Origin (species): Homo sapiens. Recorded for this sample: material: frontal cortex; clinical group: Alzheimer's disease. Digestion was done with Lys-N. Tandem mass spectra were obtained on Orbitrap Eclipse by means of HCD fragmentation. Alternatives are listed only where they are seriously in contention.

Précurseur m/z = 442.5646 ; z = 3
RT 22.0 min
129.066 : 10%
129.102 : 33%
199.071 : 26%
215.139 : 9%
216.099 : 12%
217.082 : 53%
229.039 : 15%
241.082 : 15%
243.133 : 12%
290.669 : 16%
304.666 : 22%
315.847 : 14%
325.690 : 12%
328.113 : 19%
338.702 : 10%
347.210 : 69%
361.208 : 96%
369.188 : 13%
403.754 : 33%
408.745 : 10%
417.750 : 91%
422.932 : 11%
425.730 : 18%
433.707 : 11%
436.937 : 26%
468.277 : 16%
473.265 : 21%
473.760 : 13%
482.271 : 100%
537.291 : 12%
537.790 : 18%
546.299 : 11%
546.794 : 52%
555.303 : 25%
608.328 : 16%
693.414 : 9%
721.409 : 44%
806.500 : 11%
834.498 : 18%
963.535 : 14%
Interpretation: KRDHALLEEQS
ID confidence: very strong
Modified residues: none; Molecular formula: C55H92N18O20; Mass error: -1.2 ppm; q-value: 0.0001; Taxon: Homo sapiens; Observed mass: 1324.672 Da; Residues whose order the peaks leave open: K1-H4, Q10-S11
Explained peaks:
- 482.271: b8(2+)
- 361.208: b6(2+)
- 417.750: b7(2+)
- 217.082: y2-NH3
- 546.794: b9(2+)
- 721.409: b6
- 304.666: b5(2+)
- 473.265: b8-H2O(2+)
- 537.790: b9-H2O(2+)
- 834.498: b7
- 608.328: b5
- 963.535: b8
- 473.760: b8-NH3(2+)
- 216.099: y2-H2O
- 537.291: b4
- 243.133: internal LE
- 806.500: a7
- 408.745: b7-H2O(2+)
- 215.139: internal LE-CO
- 693.414: a6